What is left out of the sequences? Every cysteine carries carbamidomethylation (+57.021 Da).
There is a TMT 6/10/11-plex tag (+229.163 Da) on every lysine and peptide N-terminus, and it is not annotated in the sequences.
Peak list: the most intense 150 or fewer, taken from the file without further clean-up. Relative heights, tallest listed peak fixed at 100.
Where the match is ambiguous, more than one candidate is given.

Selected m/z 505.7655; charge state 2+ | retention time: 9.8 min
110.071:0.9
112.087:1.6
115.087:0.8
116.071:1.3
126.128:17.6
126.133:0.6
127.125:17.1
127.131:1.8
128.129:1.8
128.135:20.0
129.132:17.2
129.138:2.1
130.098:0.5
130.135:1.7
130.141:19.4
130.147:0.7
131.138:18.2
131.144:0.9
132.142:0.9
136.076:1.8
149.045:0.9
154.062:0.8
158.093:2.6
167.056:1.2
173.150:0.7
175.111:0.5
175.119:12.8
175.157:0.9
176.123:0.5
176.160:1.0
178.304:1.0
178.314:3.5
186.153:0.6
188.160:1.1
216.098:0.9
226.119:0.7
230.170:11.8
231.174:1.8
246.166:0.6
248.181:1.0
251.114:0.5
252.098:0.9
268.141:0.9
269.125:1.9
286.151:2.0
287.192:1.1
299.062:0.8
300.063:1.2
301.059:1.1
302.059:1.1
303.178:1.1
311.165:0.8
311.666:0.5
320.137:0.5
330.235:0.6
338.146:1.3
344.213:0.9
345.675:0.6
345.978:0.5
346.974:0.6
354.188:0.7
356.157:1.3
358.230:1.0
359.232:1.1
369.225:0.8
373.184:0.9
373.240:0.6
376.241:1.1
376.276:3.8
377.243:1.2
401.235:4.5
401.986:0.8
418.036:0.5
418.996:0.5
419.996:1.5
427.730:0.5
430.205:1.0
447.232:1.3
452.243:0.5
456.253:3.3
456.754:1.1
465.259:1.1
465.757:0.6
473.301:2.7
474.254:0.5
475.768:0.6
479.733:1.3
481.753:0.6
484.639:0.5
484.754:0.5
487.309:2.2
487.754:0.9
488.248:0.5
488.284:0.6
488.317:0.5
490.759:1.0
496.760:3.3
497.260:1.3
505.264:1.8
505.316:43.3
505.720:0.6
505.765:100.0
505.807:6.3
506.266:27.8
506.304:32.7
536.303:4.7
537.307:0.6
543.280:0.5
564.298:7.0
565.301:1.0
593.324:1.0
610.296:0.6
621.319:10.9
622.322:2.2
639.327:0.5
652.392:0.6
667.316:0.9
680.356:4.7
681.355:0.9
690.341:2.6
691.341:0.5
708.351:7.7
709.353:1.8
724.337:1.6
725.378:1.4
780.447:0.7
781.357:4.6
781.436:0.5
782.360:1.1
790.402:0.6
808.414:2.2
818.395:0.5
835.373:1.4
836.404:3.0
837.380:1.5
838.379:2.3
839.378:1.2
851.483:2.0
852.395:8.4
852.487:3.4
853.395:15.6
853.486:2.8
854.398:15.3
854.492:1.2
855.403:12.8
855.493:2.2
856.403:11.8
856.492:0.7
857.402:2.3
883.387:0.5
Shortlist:
  GGGYGSQR	0.99
Modifications: only the fixed ones
Chemical formula: C39[13C]4H68N13[15N]O14
Mass error: +2.0 ppm
Explained intensity: 59%
Cleavages seen: 7 of 7
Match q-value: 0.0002
Fragment matches: 112.087 [R-NH3 immonium] | 126.128 [reporter] | 126.133 [reporter] | 127.125 [reporter] | 127.131 [reporter] | 128.129 [reporter] | 128.135 [reporter] | 129.132 [reporter] | 129.138 [reporter] | 130.135 [reporter] | 130.141 [reporter] | 130.147 [reporter] | 131.138 [reporter] | 131.144 [reporter] | 132.142 [reporter isotope] | 136.076 [Y immonium] | 158.093 [y1-NH3] | 175.119 [y1] | 176.123 [y1 isotope] | 230.170 [intact tag] | 231.174 [intact tag isotope] | 286.151 [y2-NH3] | 287.192 [b1] | 303.178 [y2] | 344.213 [b2] | 373.184 [y3-NH3] | 373.240 [a3] | 401.235 [b3] | 430.205 [y4-NH3] | 447.232 [y4] | 496.760 [precursor-H2O++] | 497.260 [precursor-H2O++ isotope] | 505.765 [precursor++] | 506.266 [precursor++ isotope] | 536.303 [a4] | 537.307 [a4 isotope] | 564.298 [b4] | 565.301 [b4 isotope] | 593.324 [a5] | 610.296 [y5] | 621.319 [b5] | 622.322 [b5 isotope] | 667.316 [y6] | 680.356 [a6] | 681.355 [a6 isotope] | 690.341 [b6-H2O] | 691.341 [b6-H2O isotope] | 708.351 [b6] | 709.353 [b6 isotope] | 724.337 [y7] | 808.414 [a7] | 818.395 [b7-H2O] | 836.404 [b7]

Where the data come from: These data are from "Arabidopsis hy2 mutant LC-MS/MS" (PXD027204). Organism: Arabidopsis thaliana. Sample details: strain: Col-4; material: seedlings; genotype: wild type; medium: half-strength Murashige and Skoog, 1% sucrose, agar; fraction: 5. Proteins were digested with trypsin. Spectra were acquired by HCD fragmentation; the instrument was Orbitrap Fusion Lumos.